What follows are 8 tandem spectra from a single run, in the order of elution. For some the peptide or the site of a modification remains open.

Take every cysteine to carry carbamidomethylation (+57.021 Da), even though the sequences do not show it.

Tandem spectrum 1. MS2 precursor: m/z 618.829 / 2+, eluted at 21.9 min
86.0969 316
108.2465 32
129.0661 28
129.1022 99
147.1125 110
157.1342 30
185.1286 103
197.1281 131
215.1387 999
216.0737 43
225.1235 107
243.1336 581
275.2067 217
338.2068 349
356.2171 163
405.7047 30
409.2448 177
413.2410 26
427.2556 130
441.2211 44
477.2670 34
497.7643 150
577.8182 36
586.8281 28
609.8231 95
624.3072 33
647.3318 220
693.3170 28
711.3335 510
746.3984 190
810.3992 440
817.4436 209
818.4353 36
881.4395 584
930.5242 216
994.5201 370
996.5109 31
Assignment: EILAVSM[Oxidation]SDKK
ID confidence: high
PTMs: oxidation on M7
Explained intensity: 95%
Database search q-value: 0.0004
Species: Homo sapiens
Observed mass: 1235.643 Da
Assigned peaks: y1 147.1125, y2 275.2067, y4 477.2670, y5 624.3072, y6 711.3335, y7 810.3992, y7++ 405.7047, y8 881.4395, y8++ 441.2211, y9 994.5201, y9++ 497.7643, b2 243.1336, b3 356.2171, b4 427.2556, y1-H2O 129.1022, y6-CH4SO 647.3318, y6-H2O 693.3170, y7-CH4SO 746.3984, y8-CH4SO 817.4436, y9-CH4SO 930.5242, b2-H2O 225.1235, b3-H2O 338.2068, b4-H2O 409.2448, a2 215.1387, p-CH4SO++ 586.8281, p-H2O++ 609.8231, internal LA-CO 157.1342, internal LA 185.1286, imm L/I 86.0969

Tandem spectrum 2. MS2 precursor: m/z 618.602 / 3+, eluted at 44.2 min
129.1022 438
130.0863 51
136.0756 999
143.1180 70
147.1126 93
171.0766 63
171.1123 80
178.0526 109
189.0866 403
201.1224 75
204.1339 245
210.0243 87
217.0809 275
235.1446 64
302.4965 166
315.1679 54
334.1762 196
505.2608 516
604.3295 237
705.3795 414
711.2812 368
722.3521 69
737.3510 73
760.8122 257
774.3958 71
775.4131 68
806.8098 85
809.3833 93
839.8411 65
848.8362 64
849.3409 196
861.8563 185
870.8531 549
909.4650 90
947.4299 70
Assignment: LGYVTADGETSGSITCGK and a calcium ion in place of two protons (+37.947 Da), position not fixed by the fragments
ID confidence: low
Observed mass: 1852.784 Da
Assigned peaks: y1 147.1126, y2 204.1339, y7 722.3521, y8 809.3833, y14++ 711.2812, y15++ 760.8122, y17++ 870.8531, b2 171.1123, b3 334.1762, y1-H2O 129.1022, y1-NH3 130.0863, y17-H2O++ 861.8563, a2 143.1180, internal TS-H2O 171.0766, internal TS 189.0866, internal VT 201.1224, imm Y 136.0756

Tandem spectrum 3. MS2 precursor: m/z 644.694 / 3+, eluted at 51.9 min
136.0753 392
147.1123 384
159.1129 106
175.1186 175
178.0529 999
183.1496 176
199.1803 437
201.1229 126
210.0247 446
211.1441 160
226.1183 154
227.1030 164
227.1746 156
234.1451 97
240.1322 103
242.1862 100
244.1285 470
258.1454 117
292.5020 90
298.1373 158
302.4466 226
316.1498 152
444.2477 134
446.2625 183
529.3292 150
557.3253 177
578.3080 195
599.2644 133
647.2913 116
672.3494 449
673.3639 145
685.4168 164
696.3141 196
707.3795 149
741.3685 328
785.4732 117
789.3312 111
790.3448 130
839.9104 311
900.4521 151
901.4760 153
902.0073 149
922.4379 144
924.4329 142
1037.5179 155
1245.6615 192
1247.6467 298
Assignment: KDTVIKPLLVEPEGLEK with an aluminium ion in place of three protons (+23.958 Da); the site is not settled
ID confidence: fairly high
Species: Homo sapiens
Observed mass: 1931.060 Da
Assigned peaks: y1 147.1123, y4 446.2625, y5 599.2644, y6 696.3141, y8 924.4329, y9 1037.5179, y11 1247.6467, b2 244.1285, b4 444.2477, b5 557.3253, b6 685.4168, y2-H2O 258.1454, b2-H2O 226.1183, b2-NH3 227.1030, internal DTV-H2O 298.1373, internal DTV 316.1498

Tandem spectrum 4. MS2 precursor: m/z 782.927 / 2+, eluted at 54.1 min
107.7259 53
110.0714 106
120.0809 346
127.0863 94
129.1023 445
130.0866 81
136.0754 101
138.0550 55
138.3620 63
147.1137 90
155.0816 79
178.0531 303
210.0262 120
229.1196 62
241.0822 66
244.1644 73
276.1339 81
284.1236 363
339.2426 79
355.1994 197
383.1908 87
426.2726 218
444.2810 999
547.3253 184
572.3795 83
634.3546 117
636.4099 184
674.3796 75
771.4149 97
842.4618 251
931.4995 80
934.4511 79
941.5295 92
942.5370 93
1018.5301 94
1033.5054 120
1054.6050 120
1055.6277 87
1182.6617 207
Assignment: GPEVQLVAHSPW[Trp->Kynurenin]LK
ID confidence: fairly high
PTMs: oxidation to kynurenine on W12
Explained intensity: 47%
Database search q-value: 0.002
Observed mass: 1563.839 Da
Assigned peaks: y1 147.1137, y4 547.3253, y5 634.3546, y6 771.4149, y7 842.4618, y8 941.5295, y9 1054.6050, y10 1182.6617, b2 155.0816, b3 284.1236, b4 383.1908, b9 931.4995, b10 1018.5301, y1-H2O 129.1023, y1-NH3 130.0866, a2 127.0863, a4 355.1994, imm H 110.0714, y8 iso1 942.5370

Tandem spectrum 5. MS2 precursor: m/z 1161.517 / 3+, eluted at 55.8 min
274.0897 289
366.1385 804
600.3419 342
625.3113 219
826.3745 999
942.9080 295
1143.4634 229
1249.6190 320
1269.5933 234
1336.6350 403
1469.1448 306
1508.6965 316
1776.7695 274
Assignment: VQSTELCAGHLAGGTDSCQ[Deamidated]GDSGGPLVCFEKDK picked at isotope +1
ID confidence: low
Observed mass: 3481.529 Da (M+1 peak)
Assigned peaks: y6 826.3745, y11 1249.6190, y11++ 625.3113, y12 1336.6350, y14 1508.6965, y17++ 942.9080, y22++ 1143.4634, y28++ 1469.1448

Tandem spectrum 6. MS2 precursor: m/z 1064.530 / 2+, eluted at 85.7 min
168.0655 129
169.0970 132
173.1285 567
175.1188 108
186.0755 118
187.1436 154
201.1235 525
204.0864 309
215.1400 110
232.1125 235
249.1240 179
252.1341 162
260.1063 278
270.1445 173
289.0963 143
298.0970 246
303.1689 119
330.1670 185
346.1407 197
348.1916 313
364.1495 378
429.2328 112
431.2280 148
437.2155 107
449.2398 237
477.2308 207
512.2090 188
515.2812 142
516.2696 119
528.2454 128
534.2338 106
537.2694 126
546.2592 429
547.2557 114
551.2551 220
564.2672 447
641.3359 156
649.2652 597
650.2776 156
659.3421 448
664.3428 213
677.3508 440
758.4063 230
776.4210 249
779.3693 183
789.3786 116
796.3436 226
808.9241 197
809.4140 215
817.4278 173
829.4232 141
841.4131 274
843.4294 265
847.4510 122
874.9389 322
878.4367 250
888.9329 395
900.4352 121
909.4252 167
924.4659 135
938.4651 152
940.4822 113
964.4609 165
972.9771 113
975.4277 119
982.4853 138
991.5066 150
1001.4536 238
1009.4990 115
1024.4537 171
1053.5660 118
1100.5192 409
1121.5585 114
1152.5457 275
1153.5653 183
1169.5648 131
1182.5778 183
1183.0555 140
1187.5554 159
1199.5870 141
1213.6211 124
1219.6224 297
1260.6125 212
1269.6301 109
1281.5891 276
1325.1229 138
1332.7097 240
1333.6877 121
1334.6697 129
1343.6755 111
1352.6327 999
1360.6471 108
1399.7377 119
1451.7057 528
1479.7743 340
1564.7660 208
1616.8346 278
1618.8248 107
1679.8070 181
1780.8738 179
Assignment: SLFTDLVAEKDLFHCVSF
ID confidence: high
PTMs: only the fixed ones
Explained intensity: 57%
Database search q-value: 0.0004
Species: Homo sapiens
Observed mass: 2127.045 Da
Assigned peaks: y4 512.2090, y5 649.2652, y6 796.3436, y7 909.4252, y8 1024.4537, y9 1152.5457, y10 1281.5891, y11 1352.6327, y12 1451.7057, y13 1564.7660, y14 1679.8070, y15 1780.8738, y16++ 964.4609, b2 201.1235, b3 348.1916, b4 449.2398, b5 564.2672, b6 677.3508, b7 776.4210, b8 847.4510, b11 1219.6224, b12 1332.7097, b13 1479.7743, b14 1616.8346, b14++ 808.9241, b15++ 888.9329, b16++ 938.4651, b4-H2O 431.2280, b5-H2O 546.2592, b6-H2O 659.3421, b7-H2O 758.4063, b17-H2O++ 972.9771, a2 173.1285, internal CV-CO 232.1125, internal FT 249.1240, internal CV 260.1063, internal HC 298.0970, internal TDL 330.1670, internal FTD-H2O 346.1407, internal FTD 364.1495, internal TDLV 429.2328, internal LFTD 477.2308

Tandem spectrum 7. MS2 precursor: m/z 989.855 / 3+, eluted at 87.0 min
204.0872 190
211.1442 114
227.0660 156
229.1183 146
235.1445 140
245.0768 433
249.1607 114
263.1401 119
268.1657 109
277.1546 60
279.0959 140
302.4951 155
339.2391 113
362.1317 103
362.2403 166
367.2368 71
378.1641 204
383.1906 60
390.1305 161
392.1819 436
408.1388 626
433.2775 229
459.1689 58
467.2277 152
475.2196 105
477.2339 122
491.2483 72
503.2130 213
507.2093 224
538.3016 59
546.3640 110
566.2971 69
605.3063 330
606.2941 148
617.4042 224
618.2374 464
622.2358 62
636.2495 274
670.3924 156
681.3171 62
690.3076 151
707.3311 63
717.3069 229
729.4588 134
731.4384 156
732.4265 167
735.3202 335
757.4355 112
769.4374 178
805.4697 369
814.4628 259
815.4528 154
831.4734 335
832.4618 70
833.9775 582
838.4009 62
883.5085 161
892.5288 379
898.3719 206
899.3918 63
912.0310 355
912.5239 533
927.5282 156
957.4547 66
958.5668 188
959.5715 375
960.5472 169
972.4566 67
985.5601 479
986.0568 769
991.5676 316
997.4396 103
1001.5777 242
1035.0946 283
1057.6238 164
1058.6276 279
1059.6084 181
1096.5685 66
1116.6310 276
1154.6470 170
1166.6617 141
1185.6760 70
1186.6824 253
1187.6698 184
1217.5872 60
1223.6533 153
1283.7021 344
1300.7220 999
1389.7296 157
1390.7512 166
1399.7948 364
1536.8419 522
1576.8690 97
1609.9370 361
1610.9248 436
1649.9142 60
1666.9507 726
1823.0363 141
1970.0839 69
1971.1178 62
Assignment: EDYLDVYVFGVGPLVNQVNIN[Deamidated]ALASKK picked at isotope +1
ID confidence: medium
Alternatives: EDYLDVYVFGVGPLVNQVN[Deamidated]INALASKK picked at isotope +1 (very low)
Species: Homo sapiens
Observed mass: 2966.543 Da (M+1 peak)
Assigned peaks for the leading candidate: y3 362.2403, y4 433.2775, y5 546.3640, y6 617.4042, y7 732.4265, y10 1058.6276, y11 1186.6824, y12 1300.7220, y13 1399.7948, y15 1609.9370, y15++ 805.4697, y16 1666.9507, y16++ 833.9775, y17++ 883.5085, y18 1823.0363, y18++ 912.0310, y19 1970.0839, y19++ 985.5601, y20++ 1035.0946, y21++ 1116.6310, y23++ 1223.6533, b2 245.0768, b3 408.1388, b5 636.2495, b6 735.3202, b7 898.3719, b8 997.4396, y12-NH3 1283.7021, y16-NH3 1649.9142, b2-H2O 227.0660, b3-H2O 390.1305, b4-H2O 503.2130, b5-H2O 618.2374, b6-H2O 717.3069, internal PL 211.1442, internal LD 229.1183, internal VY-CO 235.1445, internal YL-CO 249.1607, internal VY 263.1401, internal GPL 268.1657, internal YL 277.1546, internal DY 279.0959, internal VGPL 367.2368, internal DVY 378.1641, internal DYL 392.1819, internal YVFG 467.2277, internal DVYV 477.2339, internal YLDV 491.2483, internal DYLD 507.2093, y19++ iso1 986.0568

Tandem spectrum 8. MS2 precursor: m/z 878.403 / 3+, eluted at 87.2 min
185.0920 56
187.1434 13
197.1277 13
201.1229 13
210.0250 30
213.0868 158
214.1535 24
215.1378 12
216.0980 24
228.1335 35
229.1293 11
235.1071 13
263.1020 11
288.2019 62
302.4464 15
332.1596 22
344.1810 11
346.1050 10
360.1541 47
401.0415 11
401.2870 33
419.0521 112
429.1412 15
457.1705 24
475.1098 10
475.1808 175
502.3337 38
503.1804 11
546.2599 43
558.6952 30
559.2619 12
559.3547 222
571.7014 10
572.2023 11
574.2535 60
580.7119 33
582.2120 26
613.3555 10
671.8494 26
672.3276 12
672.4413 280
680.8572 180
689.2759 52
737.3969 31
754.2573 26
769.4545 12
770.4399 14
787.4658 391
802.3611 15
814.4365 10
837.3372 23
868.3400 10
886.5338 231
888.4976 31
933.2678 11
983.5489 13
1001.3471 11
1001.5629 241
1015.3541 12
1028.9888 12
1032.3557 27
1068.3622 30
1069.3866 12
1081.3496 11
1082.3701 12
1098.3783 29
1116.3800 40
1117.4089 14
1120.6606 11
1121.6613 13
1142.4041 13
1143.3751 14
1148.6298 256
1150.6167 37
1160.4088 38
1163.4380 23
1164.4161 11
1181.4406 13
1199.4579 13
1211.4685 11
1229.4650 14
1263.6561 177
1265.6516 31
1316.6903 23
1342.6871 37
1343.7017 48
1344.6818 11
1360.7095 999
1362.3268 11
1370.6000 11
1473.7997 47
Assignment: QSM[Oxidation]TLSSEVQIPDFDVDLGTILR and an iron(III) ion in place of three protons (+52.911 Da), position not fixed by the fragments
ID confidence: fairly high
Species: Homo sapiens
Observed mass: 2632.187 Da
Assigned peaks: y2 288.2019, y3 401.2870, y4 502.3337, y5 559.3547, y6 672.4413, y7 787.4658, y8 886.5338, y9 1001.5629, y10 1148.6298, y11 1263.6561, y12 1360.7095, y12++ 680.8572, y13 1473.7997, y13++ 737.3969, b2 216.0980, b9 1032.3557, b10 1160.4088, y7-H2O 769.4545, y7-NH3 770.4399, y9-H2O 983.5489, y12-H2O 1342.6871, y12-H2O++ 671.8494, b3-NH3 346.1050, b10-H2O 1142.4041, b10-NH3 1143.3751, internal PD-CO 185.0920, internal TL-CO 187.1434, internal TL-H2O 197.1277, internal LS 201.1229, internal PD 213.0868, internal TL 215.1378, internal VQ 228.1335, internal DF-CO 235.1071, internal DF 263.1020, internal PDF 360.1541, internal PDFD 475.1808, internal PDFDV 574.2535, internal PDFDVD 689.2759, y12-H2O iso1 1343.7017

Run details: Sample origin: Homo sapiens. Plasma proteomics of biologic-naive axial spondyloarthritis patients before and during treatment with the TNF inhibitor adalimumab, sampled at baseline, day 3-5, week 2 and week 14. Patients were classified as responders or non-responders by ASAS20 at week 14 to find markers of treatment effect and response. Experimental condition: material: depleted plasma; treatment: adalimumab; clinical group: axial spondyloarthritis, responder. Digestion protease: trypsin. The data come from Q Exactive HF.